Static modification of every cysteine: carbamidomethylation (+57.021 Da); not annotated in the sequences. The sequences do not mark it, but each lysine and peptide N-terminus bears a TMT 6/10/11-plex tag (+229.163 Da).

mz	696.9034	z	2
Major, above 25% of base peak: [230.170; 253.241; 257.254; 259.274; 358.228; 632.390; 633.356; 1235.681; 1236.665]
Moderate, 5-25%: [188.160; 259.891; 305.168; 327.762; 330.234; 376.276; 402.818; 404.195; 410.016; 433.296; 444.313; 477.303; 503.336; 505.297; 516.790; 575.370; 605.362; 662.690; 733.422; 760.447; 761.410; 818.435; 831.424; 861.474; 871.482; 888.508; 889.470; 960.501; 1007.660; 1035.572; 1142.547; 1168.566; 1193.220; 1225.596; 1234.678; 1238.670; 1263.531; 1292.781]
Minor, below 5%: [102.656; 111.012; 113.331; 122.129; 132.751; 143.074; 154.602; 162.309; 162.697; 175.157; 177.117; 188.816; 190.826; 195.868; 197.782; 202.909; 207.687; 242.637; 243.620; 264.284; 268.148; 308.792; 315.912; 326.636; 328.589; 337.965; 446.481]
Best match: QFQQGAAGK - confident, 99%
Modifications: only the fixed ones | Molecular formula: C56[13C]8H103N15[15N]2O17 | Monoisotopic mass: 1391.7927 Da | Matched intensity: 37% | Backbone bonds with an ion: 8 of 8 | Observed mass: 1391.792 Da | Order not fixed by the main ion series: none
Interpreted peaks: 230.17 [whole tag]; 330.23 [a1]; 358.23 [b1]; 376.28 [y1]; 404.20 [int. FQQ]; 433.30 [y2]; 477.30 [a2]; 505.30 [b2]; 575.37 [y4]; 605.36 [a3]; 632.39 [y5]; 633.36 [b3]; 733.42 [a4]; 760.45 [y6]; 761.41 [b4]; 818.44 [b5]; 861.47 [a6]; 871.48 [y7-17]; 888.51 [y7]; 889.47 [b6]; 960.50 [b7]; 1035.57 [y8]

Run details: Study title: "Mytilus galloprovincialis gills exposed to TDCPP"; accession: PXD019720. Organism of origin: Mytilus galloprovincialis. Experimental condition: run type: fraction series; material: gills; mixed conditions: control, solvent control (acetone) and TDCPP 10 µg/L at 7 and 28 days; extract: high pH reversed-phase peptide fraction; fraction: fraction 6. The proteins underwent trypsin digestion. Which instrument? LTQ Orbitrap Elite.